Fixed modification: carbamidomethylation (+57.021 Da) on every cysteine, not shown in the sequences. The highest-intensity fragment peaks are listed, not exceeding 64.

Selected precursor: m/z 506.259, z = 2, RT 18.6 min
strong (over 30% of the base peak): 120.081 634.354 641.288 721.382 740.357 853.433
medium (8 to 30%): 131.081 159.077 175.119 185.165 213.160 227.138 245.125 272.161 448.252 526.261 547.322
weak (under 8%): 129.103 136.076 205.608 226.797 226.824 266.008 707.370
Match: SALVDTYSR (confident, 99%)
Modifications: none; Calculated mass: 1010.5033 Da; Matched intensity: 63%; Backbone bonds with an ion: 5 of 8; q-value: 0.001; Specificity: one end was not made by the enzyme
Peak labels:
- 131.08: a2+
- 136.08: imm(Y)
- 159.08: b2+
- 175.12: y1+
- 185.17: LV-CO internal
- 213.16: LV internal
- 245.13: y2-NH3+
- 272.16: b3+
- 526.26: y4+
- 641.29: y5+
- 740.36: y6+
- 853.43: y7+

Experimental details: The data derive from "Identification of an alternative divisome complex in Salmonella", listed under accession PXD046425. The sample originates from Salmonella enterica subsp. enterica serovar Typhimurium str. SL1344. Sample details: strain: SL1344; material: membrane protein pull-down; genotype: deletion of PBP3SAL; medium: LB pH 4.6; time: mid-exponential phase; extract: NP-40 solubilised membrane proteins. Proteolysis was carried out with trypsin. Mass spectrometer used: Orbitrap Exploris 240.